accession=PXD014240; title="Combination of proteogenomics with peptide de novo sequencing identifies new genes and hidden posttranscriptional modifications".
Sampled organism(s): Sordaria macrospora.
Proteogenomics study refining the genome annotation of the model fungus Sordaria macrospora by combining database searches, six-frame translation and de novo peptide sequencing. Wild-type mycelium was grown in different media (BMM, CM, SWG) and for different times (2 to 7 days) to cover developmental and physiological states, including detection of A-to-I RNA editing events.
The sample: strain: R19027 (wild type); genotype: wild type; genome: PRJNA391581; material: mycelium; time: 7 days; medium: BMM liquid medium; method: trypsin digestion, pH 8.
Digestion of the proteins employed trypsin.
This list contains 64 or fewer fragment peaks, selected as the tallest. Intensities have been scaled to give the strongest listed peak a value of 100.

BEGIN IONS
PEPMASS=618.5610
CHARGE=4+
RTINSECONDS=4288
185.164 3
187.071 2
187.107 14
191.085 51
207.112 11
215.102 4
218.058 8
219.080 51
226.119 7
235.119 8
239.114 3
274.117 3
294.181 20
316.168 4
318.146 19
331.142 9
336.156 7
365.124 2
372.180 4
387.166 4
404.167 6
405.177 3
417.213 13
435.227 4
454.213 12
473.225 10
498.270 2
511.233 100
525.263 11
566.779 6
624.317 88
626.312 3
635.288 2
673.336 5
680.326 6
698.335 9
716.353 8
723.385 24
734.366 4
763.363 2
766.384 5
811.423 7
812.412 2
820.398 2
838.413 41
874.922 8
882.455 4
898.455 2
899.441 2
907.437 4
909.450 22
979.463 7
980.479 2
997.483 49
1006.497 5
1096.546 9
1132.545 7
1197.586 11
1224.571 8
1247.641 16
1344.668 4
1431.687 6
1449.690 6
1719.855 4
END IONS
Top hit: SMVSFTVPHHTPGALADVLGC[+57.0215]FK
Probability: 0.99
PTMs: carbamidomethylation on C21
Chemical formula: C111H171N29O31S2
Theoretical neutral mass: 2470.2137 Da
Error: +0.5 ppm
Intensity explained: 75%
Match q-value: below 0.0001
Residues whose order the peaks leave open: S1-M2, F5-V7, P8-T11, P12-A14, F22-K23
Fragment assignments: 294.18 = y2; 454.21 = y3; 511.23 = y4; 624.32 = y5; 723.39 = y6; 838.41 = y7; 909.45 = y8; 1247.64 = y12; 1719.86 = y16; 219.08 = b2; 318.15 = b3; 405.18 = b4; 1224.57 = b11; 1449.69 = b14; 874.92 = b17 2+; 673.34 = b20 3+; 820.40 = y7-H2O; 387.17 = b4-H2O; 635.29 = b6-H2O; 1431.69 = b14-H2O; 716.35 = b14-H2O 2+; 191.09 = a2; 187.07 = AD internal; 187.11 = VS internal; 215.10 = DV internal; 218.06 = GC[+57.0215] internal; 226.12 = PGA internal; 235.12 = PH internal; 239.11 = HT internal; 331.14 = LGC[+57.0215] internal; 336.16 = SFT internal; 372.18 = PHH internal; 473.23 = PHHT internal; 525.26 = PGALAD internal